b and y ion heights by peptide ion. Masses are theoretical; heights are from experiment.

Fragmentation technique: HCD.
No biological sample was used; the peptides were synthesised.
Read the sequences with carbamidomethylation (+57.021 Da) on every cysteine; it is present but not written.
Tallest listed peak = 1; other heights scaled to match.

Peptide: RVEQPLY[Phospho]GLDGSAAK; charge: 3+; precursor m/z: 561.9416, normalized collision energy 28
147.113;0.050 y1+
218.150;0.020 y2+
257.143;0.060 b4++
289.187;0.020 y3+
305.669;0.140 b5++
362.211;0.010 b6++
385.219;0.100 b3+
433.241;0.140 y5+
483.726;0.080 b7++
512.237;0.060 b8++
513.278;1.000 b4+
548.267;0.260 y6+
586.273;0.400 y11++
661.352;0.070 y7+
718.373;0.480 y8+
723.415;0.390 b6+
961.403;0.480 y9+
966.444;0.040 b7+
1023.466;0.100 b8+
1074.487;0.040 y10+
1171.539;0.020 y11+

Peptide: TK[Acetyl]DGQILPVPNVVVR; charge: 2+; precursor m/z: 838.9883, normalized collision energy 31
175.119;0.030 y1+
272.160;0.160 b2+
274.187;0.010 y2+
373.256;0.030 y3+
387.187;0.090 b3+
444.209;0.020 b4+
572.267;0.080 b5+
683.420;0.230 y6+
685.352;0.090 b6+
782.488;0.020 y7+
798.436;0.030 b7+
879.541;1.000 y8+
992.625;0.460 y9+
994.557;0.010 b9+
1105.709;0.220 y10+
1233.768;0.040 y11+
1290.789;0.080 y12+
1405.816;0.140 y13+

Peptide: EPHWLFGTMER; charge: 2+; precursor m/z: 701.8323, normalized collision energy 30
175.119;0.170 y1+
227.103;0.010 b2+
304.162;0.020 y2+
364.162;0.130 b3+
435.202;0.020 y3+
536.250;0.020 y4+
550.241;0.040 b4+
588.785;1.000 y9++
593.271;0.300 y5+
637.311;0.170 y10++
663.325;0.010 b5+
740.340;0.580 y6+
853.424;0.900 y7+
1039.503;0.790 y8+
1176.562;0.130 y9+

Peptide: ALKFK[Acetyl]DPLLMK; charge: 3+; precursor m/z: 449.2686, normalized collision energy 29
147.113;0.310 y1+
185.128;0.210 b2+
278.153;0.420 y2+
301.191;0.340 y5++
313.223;0.030 b3+
315.702;0.020 b5++
373.216;0.100 b6++
391.237;0.410 y3+
421.742;0.030 b7++
460.292;0.100 b4+
504.321;0.180 y4+
517.291;0.080 y8++
581.339;0.900 y9++
601.374;1.000 y5+
630.397;0.080 b5+
637.881;0.330 y10++
716.401;0.170 y6+
745.424;0.270 b6+
842.477;0.030 b7+
886.507;0.110 y7+
955.561;0.050 b8+
1033.575;0.260 y8+